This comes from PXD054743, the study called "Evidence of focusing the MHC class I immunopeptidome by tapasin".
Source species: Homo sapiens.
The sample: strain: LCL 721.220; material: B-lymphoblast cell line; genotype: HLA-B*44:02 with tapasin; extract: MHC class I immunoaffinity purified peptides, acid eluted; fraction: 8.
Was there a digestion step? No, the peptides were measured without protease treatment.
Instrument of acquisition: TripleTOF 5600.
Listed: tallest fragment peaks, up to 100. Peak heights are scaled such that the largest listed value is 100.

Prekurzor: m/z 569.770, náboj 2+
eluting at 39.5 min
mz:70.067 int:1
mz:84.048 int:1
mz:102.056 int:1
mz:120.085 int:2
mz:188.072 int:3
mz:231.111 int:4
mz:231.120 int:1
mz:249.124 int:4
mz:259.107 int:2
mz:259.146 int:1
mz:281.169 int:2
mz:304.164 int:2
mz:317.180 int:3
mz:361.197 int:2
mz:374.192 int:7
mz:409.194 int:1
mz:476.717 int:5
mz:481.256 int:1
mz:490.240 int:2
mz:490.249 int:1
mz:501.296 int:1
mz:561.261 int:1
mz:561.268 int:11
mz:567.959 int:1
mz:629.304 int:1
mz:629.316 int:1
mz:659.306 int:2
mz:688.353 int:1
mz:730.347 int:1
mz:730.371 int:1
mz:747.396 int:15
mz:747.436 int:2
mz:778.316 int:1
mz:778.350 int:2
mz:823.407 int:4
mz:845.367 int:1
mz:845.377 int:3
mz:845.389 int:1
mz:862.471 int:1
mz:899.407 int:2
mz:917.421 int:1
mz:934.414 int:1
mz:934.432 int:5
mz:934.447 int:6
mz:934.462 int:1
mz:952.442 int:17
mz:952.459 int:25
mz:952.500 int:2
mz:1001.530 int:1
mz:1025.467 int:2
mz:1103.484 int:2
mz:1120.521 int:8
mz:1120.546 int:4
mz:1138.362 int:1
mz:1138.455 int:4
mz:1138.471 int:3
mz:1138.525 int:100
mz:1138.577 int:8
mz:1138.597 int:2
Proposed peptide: EFDTRERW
Chance of being right: 95%
Modifications: none
Share of listed intensity explained: 49%
Cleavages seen: 4 of 7
Stretches of unproven order: E1-D3, T4-R5
Peak identities: 102.056: a1+, 249.124: a2+, 259.107: b2-H2O+, 361.197: y2+, 374.192: y5++, 490.240: y3+, 561.261: prec-NH3++, 629.316: y4-NH3+, 730.371: y5-NH3+, 747.396: y5+, 778.350: b6+, 845.389: y6-NH3+, 917.421: b7-NH3+, 934.432: b7+, 1138.525: prec+